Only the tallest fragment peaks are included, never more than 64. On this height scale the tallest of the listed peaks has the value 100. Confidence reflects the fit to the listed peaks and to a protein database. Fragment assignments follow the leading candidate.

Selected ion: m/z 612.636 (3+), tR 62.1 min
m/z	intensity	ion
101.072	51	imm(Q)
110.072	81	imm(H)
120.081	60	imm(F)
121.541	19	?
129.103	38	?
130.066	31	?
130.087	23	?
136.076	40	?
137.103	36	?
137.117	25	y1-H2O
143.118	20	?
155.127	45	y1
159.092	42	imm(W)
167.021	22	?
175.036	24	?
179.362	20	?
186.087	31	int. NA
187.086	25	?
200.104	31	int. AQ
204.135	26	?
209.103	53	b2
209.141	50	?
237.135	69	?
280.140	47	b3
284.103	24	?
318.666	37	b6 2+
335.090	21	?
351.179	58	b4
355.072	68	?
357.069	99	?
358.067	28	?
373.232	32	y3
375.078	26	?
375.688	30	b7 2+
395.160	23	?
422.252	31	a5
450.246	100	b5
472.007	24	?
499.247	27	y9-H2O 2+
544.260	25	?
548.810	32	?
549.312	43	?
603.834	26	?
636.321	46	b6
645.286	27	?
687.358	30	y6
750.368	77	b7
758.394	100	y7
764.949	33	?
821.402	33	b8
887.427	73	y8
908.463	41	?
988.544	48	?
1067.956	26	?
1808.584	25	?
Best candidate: AHAAVWNAQEAQADFAK[Label:13C(6)15N(2)]
How sure: 99%
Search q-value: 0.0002 | Protein: AH receptor-interacting protein (AIP, O00170) | Organism: Homo sapiens | Measured neutral mass: 1834.886 Da | Residues whose order the peaks leave open: A1-H2, Q12-D14, F15-A16

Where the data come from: The sample was obtained from Homo sapiens. The sample: strain: SNU-1; material: cells; health: stomach cancer; fraction: fraction 7. Digestion: trypsin. Precursors were fragmented using HCD; instrument: Q Exactive.